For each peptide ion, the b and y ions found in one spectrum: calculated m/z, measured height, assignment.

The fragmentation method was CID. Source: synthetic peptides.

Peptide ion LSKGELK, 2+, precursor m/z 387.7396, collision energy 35
(147.113 220) y1
(201.123 205) b2
(223.634 26) y4²⁺
(258.145 59) b5²⁺
(260.197 999) y2
(287.682 234) y5²⁺
(314.687 58) b6²⁺
(329.218 90) b3
(331.198 330) y6²⁺
(389.239 1) y3
(446.261 359) y4
(515.282 985) b5
(574.356 485) y5
(628.366 266) b6
(661.388 336) y6

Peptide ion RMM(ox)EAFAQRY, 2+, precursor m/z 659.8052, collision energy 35
(288.149 47) b2
(338.182 20) y2
(378.195 103) y6²⁺
(391.670 22) b6²⁺
(435.184 58) b3
(466.241 64) y3
(537.278 647) y4
(564.227 361) b4
(569.268 999) b9²⁺
(635.264 216) b5
(684.346 54) y5
(755.383 675) y6
(782.332 228) b6
(853.370 256) b7
(884.426 74) y7
(981.428 213) b8
(1031.462 21) y8
(1137.529 8) b9
(1162.502 96) y9

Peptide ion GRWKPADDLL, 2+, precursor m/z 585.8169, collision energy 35
(214.130 43) b2
(245.186 33) y2
(313.182 7) b5²⁺
(348.701 31) b6²⁺
(360.213 25) y3
(386.216 2) y7²⁺
(400.209 53) b3
(406.214 297) b7²⁺
(463.728 622) b8²⁺
(475.240 6) y4
(520.270 999) b9²⁺
(528.304 541) b4
(546.277 18) y5
(557.306 23) y9²⁺
(625.357 50) b5
(643.330 303) y6
(696.394 101) b6
(771.425 12) y7
(811.421 166) b7
(926.448 75) b8
(957.504 29) y8
(1039.532 23) b9

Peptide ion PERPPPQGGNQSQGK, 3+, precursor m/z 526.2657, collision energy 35
(166.600 1) y3²⁺
(192.106 1) b3²⁺
(204.134 67) y2
(210.116 1) y4²⁺
(227.103 59) b2
(240.632 39) b4²⁺
(274.145 7) y5²⁺
(289.158 132) b5²⁺
(331.167 30) y6²⁺
(332.193 23) y3
(337.685 265) b6²⁺
(359.678 18) y7²⁺
(383.204 260) b3
(388.188 257) y8²⁺
(401.714 999) b7²⁺
(419.225 154) y4
(430.225 146) b8²⁺
(452.218 32) y9²⁺
(458.735 136) b9²⁺
(480.257 70) b4
(500.744 76) y10²⁺
(515.757 257) b10²⁺
(547.283 66) y5
(549.270 67) y11²⁺
(577.309 52) b5
(579.786 155) b11²⁺
(597.797 463) y12²⁺
(623.302 59) b12²⁺
(661.326 114) y6
(674.362 15) b6
(675.847 307) y13²⁺
(687.331 203) b13²⁺
(715.842 98) b14²⁺
(718.348 140) y7
(740.369 220) y14²⁺
(775.369 791) y8
(802.421 136) b7
(859.442 29) b8
(903.428 78) y9
(916.464 11) b9
(1000.481 35) y10
(1030.506 10) b10
(1097.533 1) y11
(1194.586 2) y12
(1245.597 1) b12

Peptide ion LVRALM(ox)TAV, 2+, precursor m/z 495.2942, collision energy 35
(189.123 13) y2
(213.160 9) b2
(277.195 1) b5²⁺
(290.171 19) y3
(350.712 15) b6²⁺
(369.261 43) b3
(389.218 1) y7²⁺
(401.236 90) b7²⁺
(436.755 999) b8²⁺
(437.206 999) y4
(438.752 5) y8²⁺
(440.298 13) b4
(550.291 5) y5
(553.382 33) b5
(621.328 16) y6
(700.417 76) b6
(777.429 26) y7
(801.465 34) b7
(872.502 75) b8
(876.497 1) y8

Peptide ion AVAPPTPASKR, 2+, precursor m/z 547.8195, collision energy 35
(171.113 18) b2
(175.119 11) y1
(242.150 28) b3
(279.672 3) y5²⁺
(303.214 2) y2
(330.195 3) y6²⁺
(339.203 7) b4
(378.722 13) y7²⁺
(390.246 4) y3
(427.248 999) y8²⁺
(436.255 1) b5
(460.764 9) b10²⁺
(462.767 435) y9²⁺
(512.301 16) y10²⁺
(537.303 12) b6
(558.336 20) y5
(634.356 1) b7
(659.383 10) y6
(705.393 2) b8
(756.436 88) y7
(792.425 3) b9
(853.489 120) y8
(920.520 5) b10
(924.526 24) y9

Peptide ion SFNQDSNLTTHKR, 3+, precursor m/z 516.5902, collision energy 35
(175.119 55) y1
(220.640 15) y3²⁺
(235.108 903) b2
(271.164 20) y4²⁺
(303.214 24) y2
(321.688 60) y5²⁺
(349.151 70) b3
(378.230 26) y6²⁺
(435.251 54) y7²⁺
(440.273 39) y3
(477.209 132) b4
(478.767 480) y8²⁺
(536.281 855) y9²⁺
(541.320 48) y4
(592.236 232) b5
(600.310 999) y10²⁺
(623.278 8) b11²⁺
(642.368 69) y5
(679.268 18) b6
(687.326 41) b12²⁺
(730.866 60) y12²⁺
(755.452 15) y6
(793.311 19) b7
(869.495 6) y7
(906.395 9) b8
(956.527 28) y8
(1007.443 3) b9
(1071.554 10) y9
(1108.491 1) b10

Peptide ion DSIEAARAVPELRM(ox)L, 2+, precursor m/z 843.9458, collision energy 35
(279.137 4) y2
(316.150 2) b3
(372.188 7) b7²⁺
(407.706 2) b8²⁺
(435.238 12) y3
(437.247 6) y7²⁺
(445.193 9) b4
(457.241 6) b9²⁺
(516.230 11) b5
(548.323 348) y4
(550.816 14) y9²⁺
(570.288 7) b11²⁺
(586.334 4) y10²⁺
(587.267 11) b6
(621.853 145) y11²⁺
(677.365 18) y5
(686.374 15) y12²⁺
(704.881 276) b13²⁺
(742.916 13) y13²⁺
(743.368 66) b7
(774.418 147) y6
(778.398 192) b14²⁺
(786.432 999) y14²⁺
(814.405 59) b8
(873.486 17) y7
(913.474 298) b9
(944.523 62) y8
(1010.527 12) b10
(1100.625 5) y9
(1139.569 834) b11
(1171.662 6) y10
(1252.653 43) b12
(1371.741 1) y12
(1408.754 4) b13

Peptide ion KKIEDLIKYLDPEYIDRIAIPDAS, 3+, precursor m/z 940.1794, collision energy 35
(292.114 3) y3
(364.221 1) b6²⁺
(370.281 4) b3
(389.167 132) y4
(421.740 3) y8²⁺
(499.324 4) b4
(502.251 19) y5
(535.796 1) y10²⁺
(566.342 2) b9²⁺
(573.288 6) y6
(614.351 10) b5
(617.327 7) y11²⁺
(622.884 16) b10²⁺
(680.398 83) b11²⁺
(686.372 7) y7
(727.435 14) b6
(730.375 22) y13²⁺
(787.888 5) y14²⁺
(793.445 18) b13²⁺
(840.519 12) b7
(842.473 16) y8
(844.430 11) y15²⁺
(925.962 15) y16²⁺
(957.500 6) y9
(968.614 5) b8
(989.033 17) b16²⁺
(990.010 7) y17²⁺
(1046.552 4) y18²⁺
(1067.083 14) b17²⁺
(1070.584 8) y10
(1123.625 36) b18²⁺
(1131.677 2) b9
(1159.144 127) b19²⁺
(1160.607 53) y20²⁺
(1215.686 999) b20²⁺
(1233.647 9) y11
(1244.761 3) b10
(1264.212 6) b21²⁺
(1281.671 18) y22²⁺
(1321.726 9) b22²⁺
(1345.718 3) y23²⁺
(1359.788 28) b11
(1362.690 5) y12
(1456.841 2) b12
(1459.743 36) y13
(1574.770 5) y14
(1585.884 1) b13
(1850.917 1) y16
(1977.058 1) b16

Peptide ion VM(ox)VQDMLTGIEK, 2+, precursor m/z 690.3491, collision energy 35
(247.111 184) b2
(276.155 91) y2
(346.180 128) b3
(389.239 73) y3
(396.220 4) y7²⁺
(446.261 199) y4
(474.238 80) b4
(547.309 228) y5
(567.297 49) y10²⁺
(589.265 74) b5
(640.815 166) y11²⁺
(660.393 185) y6
(720.305 58) b6
(791.433 162) y7
(833.390 110) b7
(906.460 374) y8
(934.437 61) b8
(991.459 77) b9
(1034.519 412) y9
(1104.543 161) b10
(1133.587 999) y10
(1233.585 80) b11
(1280.622 7) y11

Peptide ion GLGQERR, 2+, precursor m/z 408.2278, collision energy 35
(171.113 112) b2
(175.119 634) y1
(228.134 52) b3
(294.664 95) y4²⁺
(321.172 77) b6²⁺
(323.175 172) y5²⁺
(331.220 999) y2
(356.193 134) b4
(379.717 495) y6²⁺
(460.263 61) y3
(485.235 247) b5
(588.321 56) y4
(641.337 297) b6
(645.343 63) y5
(758.427 5) y6

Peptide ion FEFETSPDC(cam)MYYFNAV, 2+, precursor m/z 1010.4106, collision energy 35
(303.166 26) y3
(424.187 76) b3
(450.235 89) y4
(553.229 99) b4
(613.298 221) y5
(654.277 171) b5
(741.309 430) b6
(776.361 200) y6
(838.362 62) b7
(907.402 201) y7
(953.389 100) b8
(1067.432 58) y8
(1113.419 151) b9
(1182.459 47) y9
(1244.460 228) b10
(1279.512 999) y10
(1366.544 424) y11
(1407.523 426) b11
(1467.592 122) y12
(1570.587 281) b12
(1596.635 132) y13
(1717.655 157) b13
(1743.703 13) y14
(1831.698 57) b14